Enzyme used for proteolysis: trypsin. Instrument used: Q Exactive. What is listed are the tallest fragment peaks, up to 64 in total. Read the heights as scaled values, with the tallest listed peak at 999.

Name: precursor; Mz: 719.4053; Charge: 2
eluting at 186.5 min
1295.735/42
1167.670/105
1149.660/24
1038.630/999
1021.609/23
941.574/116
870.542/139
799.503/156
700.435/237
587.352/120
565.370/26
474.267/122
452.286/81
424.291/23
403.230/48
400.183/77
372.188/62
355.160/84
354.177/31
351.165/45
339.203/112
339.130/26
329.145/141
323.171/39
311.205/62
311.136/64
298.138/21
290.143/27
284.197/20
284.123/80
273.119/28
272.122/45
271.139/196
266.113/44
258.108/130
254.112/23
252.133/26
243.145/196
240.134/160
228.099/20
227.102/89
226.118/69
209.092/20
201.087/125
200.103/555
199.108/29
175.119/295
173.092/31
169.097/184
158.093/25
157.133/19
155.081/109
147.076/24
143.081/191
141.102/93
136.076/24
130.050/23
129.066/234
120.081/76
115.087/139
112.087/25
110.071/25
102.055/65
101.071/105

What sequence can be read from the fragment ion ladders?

Precursor: m/z 719.4053; charge: 2+; neutral mass: 1436.796 Da.

We read the y series from the C-terminus, starting from water plus a proton (19.018):
y1 175.119: +156.101 = R
y2 290.143: +115.024 = D
y3 403.230: +113.087 = L/I
y4 474.267: +71.037 = A
y5 587.352: +113.085 = L/I
y6 700.435: +113.083 = L/I
y7 799.503: +99.068 = V
y8 870.542: +71.039 = A
y9 941.574: +71.032 = A
y10 1038.630: +97.056 = P
y11 1167.670: +129.040 = E
y(n) 1295.735: +128.065 = a gap that fits Q, or A + G (order open)
MH+ - last y ion: 142.07 = a gap consistent with A + A

b-ion series, N-terminus onward, starting at 1.007 (a proton):
b2 143.081: +142.074 = a gap consistent with A + A
b3 200.103: +57.022 = G
b4 271.139: +71.036 = A
b5 400.183: +129.044 = E

So far the sequence reads <142.074>GAEPAAVLLALDR, with masses in place of the unread parts. Each L may be isoleucine.

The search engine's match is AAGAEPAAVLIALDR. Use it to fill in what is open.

142.074 Da is AA, whose residues add up to 142.074.
Peptide mass: 1436.799 Da (calculated).

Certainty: confident, 99%
Peak labels: y1 = 175.12, y2 = 290.14, y3 = 403.23, y4 = 474.27, y5 = 587.35, y6 = 700.44, y7 = 799.50, y8 = 870.54, y9 = 941.57, y10 = 1038.63, y11 = 1167.67, y13 = 1295.74, b2 = 143.08, b3 = 200.10, b4 = 271.14, b5 = 400.18, y1-NH3 = 158.09, y2-NH3 = 273.12, y10-NH3 = 1021.61, y11-H2O = 1149.66, a2 = 115.09, a4 = 243.15, a5 = 372.19, int. AG-CO = 101.07, int. AG = 129.07, int. PA-CO = 141.10, int. PA = 169.10, int. AE-CO = 173.09, int. EP-CO = 199.11, int. AE = 201.09, int. EP-H2O = 209.09, int. EP = 227.10, int. PAA = 240.13, int. GAE = 258.11, int. AVL = 284.20, int. AEP = 298.14, int. AGAE = 329.15, int. PAAV = 339.20, int. GAEP = 355.16, int. PAAVL = 452.29, int. PAAVLI = 565.37, immonium E = 102.06, immonium R-NH3 = 112.09